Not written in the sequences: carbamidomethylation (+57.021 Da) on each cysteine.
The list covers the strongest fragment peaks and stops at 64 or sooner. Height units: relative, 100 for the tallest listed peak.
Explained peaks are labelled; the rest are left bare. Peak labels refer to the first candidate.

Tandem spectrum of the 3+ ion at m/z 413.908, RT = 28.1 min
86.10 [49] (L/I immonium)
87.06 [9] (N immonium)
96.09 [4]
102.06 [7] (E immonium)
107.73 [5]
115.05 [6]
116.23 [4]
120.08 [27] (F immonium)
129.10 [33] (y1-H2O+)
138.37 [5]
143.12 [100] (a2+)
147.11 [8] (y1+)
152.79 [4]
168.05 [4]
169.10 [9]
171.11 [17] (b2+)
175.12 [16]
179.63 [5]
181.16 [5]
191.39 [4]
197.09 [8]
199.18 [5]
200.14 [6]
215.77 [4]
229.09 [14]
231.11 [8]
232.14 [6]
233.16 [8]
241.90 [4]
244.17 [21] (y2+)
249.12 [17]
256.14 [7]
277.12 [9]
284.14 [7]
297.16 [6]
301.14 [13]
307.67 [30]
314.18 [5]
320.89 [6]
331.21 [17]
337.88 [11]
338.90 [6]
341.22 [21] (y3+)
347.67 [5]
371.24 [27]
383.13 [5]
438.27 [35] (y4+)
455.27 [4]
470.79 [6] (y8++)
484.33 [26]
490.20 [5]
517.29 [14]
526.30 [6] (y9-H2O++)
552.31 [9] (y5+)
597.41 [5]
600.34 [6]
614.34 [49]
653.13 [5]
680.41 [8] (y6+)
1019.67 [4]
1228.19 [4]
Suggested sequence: GIEFIKNPPPK, firm
Modifications: none; Explained intensity: 45%; Bond coverage: 8 of 10; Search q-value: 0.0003; Source protein: malate dehydrogenase (ASPBRDRAFT_67945, A0A1L9UC22); Species: Aspergillus brasiliensis; Measured neutral mass: 1238.702 Da

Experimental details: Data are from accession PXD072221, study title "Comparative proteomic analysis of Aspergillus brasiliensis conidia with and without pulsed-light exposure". The analysed material came from Aspergillus brasiliensis CBS 101740. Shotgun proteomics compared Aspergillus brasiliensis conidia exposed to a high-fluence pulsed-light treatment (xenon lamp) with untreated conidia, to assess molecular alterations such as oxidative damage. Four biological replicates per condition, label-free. Sample details: strain: CBS 101740; material: conidia; treatment: pulsed light; dose: 1.24 J/cm2. Proteins were subjected to digestion with trypsin. Which instrument? Q Exactive HF.